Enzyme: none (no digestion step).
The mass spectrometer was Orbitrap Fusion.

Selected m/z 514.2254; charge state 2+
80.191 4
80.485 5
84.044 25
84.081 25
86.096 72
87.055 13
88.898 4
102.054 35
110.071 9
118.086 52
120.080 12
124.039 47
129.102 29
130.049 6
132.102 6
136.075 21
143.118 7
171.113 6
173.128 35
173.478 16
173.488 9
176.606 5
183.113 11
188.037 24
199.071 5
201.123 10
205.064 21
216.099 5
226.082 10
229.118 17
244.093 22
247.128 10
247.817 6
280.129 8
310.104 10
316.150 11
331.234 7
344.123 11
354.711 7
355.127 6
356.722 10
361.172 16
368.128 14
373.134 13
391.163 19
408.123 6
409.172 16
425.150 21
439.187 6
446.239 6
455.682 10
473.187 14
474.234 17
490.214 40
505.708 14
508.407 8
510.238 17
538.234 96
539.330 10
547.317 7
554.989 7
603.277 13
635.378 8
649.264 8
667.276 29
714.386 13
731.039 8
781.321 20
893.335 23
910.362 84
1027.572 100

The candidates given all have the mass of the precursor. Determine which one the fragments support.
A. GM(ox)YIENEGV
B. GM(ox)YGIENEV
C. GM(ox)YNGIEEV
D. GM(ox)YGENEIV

B; GM(ox)YGIENEV. Matches among the b and y ions: 4 for A, 11 for B, 6 for C and 5 for D.

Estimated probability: 0.99
Peak labels:
118.086 → y(1)
247.128 → y(2)
361.172 → y(3)
490.214 → y(4)
205.064 → b(2)
368.128 → b(3)
425.150 → b(4)
538.234 → b(5)
667.276 → b(6)
781.321 → b(7)
910.362 → b(8)
229.118 → y(2)-H2O
473.187 → y(4)-NH3
474.234 → b(5)-CH4SO
603.277 → b(6)-CH4SO
649.264 → b(6)-H2O
893.335 → b(8)-NH3
510.238 → a(5)
505.708 → parent-NH3(2+)
143.118 → internal GI-CO
171.113 → internal GI
216.099 → internal EN-CO
226.082 → internal EN-H2O
244.093 → internal EN
355.127 → internal ENE-H2O
373.134 → internal ENE
84.044 → imm(E-H2O)
86.096 → imm(L/I)
87.055 → imm(N)
102.054 → imm(E)
136.075 → imm(Y)